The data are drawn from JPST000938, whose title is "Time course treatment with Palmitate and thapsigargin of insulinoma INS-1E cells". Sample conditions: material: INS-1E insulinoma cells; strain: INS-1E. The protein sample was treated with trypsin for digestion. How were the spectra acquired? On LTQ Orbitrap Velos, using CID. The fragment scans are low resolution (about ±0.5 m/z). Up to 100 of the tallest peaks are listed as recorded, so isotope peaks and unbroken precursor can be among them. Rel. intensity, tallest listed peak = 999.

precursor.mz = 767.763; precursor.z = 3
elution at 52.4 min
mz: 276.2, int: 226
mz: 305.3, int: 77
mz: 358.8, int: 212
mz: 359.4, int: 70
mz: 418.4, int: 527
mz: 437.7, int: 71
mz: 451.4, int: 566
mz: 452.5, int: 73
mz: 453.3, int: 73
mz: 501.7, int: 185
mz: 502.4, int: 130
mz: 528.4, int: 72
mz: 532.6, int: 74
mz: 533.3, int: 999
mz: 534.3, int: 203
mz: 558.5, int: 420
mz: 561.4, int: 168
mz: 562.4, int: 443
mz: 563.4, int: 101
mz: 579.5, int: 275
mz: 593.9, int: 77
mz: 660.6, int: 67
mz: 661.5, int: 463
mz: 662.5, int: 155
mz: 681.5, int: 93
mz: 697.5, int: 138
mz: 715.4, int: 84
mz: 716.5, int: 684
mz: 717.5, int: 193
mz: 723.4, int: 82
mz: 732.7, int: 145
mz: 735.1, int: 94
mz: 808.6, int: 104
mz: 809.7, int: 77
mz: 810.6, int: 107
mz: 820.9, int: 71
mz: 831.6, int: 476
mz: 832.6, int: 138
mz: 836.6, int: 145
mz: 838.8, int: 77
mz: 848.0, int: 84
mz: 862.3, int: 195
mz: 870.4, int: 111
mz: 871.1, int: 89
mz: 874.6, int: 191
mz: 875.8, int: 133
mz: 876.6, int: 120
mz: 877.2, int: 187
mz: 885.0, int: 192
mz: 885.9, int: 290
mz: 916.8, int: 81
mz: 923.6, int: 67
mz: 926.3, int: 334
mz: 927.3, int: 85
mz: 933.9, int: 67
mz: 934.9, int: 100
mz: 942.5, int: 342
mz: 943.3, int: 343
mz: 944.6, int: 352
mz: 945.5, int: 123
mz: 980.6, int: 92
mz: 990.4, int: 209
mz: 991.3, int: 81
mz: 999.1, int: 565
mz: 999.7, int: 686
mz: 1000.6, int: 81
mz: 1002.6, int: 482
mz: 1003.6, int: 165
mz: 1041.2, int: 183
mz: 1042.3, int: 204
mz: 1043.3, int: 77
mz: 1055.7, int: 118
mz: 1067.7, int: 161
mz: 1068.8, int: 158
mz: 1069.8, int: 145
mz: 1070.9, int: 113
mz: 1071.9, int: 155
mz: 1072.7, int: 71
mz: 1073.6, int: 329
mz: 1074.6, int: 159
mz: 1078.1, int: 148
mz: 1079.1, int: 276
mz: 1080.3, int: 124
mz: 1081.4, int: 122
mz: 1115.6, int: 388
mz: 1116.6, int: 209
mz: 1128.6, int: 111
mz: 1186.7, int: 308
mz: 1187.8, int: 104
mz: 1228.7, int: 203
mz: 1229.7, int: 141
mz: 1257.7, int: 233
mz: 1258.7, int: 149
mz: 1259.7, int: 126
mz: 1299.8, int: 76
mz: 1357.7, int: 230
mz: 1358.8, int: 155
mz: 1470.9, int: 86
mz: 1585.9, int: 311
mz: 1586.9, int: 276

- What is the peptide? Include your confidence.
  (itraq8)-IDQVNQLLELDHQK(itraq8)
Chance of being right: 0.90

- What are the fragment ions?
  451.4 [y(1)], 579.5 [y(2)], 716.5 [y(3)], 358.8 [y(3)(2+)], 831.6 [y(4)], 944.6 [y(5)], 1073.6 [y(6)], 1186.7 [y(7)], 593.9 [y(7)(2+)], 1299.8 [y(8)], 820.9 [y(11)(2+)], 885.0 [y(12)(2+)], 942.5 [y(13)(2+)], 418.4 [b(1)], 533.3 [b(2)], 661.5 [b(3)], 874.6 [b(5)], 1002.6 [b(6)], 1115.6 [b(7)], 558.5 [b(7)(2+)], 1228.7 [b(8)], 1357.7 [b(9)], 1470.9 [b(10)], 1585.9 [b(11)], 862.3 [b(12)(2+)], 926.3 [b(13)(2+)], 561.4 [y(2)-18], 1055.7 [y(6)-18], 452.5 [y(1)+i], 534.3 [b(2)+i], 662.5 [b(3)+i], 717.5 [y(3)+i], 832.6 [y(4)+i], 945.5 [y(5)+i], 1003.6 [b(6)+i], 1074.6 [y(6)+i], 1116.6 [b(7)+i], 1187.8 [y(7)+i], 1229.7 [b(8)+i], 1358.8 [b(9)+i], 1586.9 [b(11)+i]

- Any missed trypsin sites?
  No site was missed.

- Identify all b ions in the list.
  b1, b2, b3, b5, b6, b7, b8, b9, b10, b11, b12 and b13.